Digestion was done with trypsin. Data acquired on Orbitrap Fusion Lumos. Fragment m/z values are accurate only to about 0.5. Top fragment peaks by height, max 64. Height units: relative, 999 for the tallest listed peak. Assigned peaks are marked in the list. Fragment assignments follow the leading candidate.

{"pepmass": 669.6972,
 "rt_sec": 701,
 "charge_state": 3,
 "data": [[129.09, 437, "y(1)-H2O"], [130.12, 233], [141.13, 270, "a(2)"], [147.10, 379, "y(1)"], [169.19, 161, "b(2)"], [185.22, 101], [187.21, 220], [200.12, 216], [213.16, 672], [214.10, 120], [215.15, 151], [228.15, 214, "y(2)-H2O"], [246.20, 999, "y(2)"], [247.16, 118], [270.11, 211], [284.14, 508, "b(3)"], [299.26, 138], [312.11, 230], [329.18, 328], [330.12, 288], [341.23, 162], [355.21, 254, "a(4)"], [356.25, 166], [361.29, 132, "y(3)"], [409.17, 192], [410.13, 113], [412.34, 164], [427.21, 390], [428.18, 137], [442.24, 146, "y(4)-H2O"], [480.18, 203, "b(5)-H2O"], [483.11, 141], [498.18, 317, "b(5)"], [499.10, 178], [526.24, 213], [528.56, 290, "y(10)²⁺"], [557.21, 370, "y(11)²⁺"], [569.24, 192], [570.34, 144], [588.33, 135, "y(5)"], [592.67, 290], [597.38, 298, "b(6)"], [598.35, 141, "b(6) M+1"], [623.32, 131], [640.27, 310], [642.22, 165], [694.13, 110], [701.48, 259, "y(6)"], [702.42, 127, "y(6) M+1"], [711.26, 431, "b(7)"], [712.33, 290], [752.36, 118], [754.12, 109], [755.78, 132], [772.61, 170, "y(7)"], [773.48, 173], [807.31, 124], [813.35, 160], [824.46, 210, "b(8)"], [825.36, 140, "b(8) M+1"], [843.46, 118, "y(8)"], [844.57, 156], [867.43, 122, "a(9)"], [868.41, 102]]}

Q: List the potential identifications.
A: APDVDVNIAGPDAALKVDVK
Confidence: very strong
Runners-up: none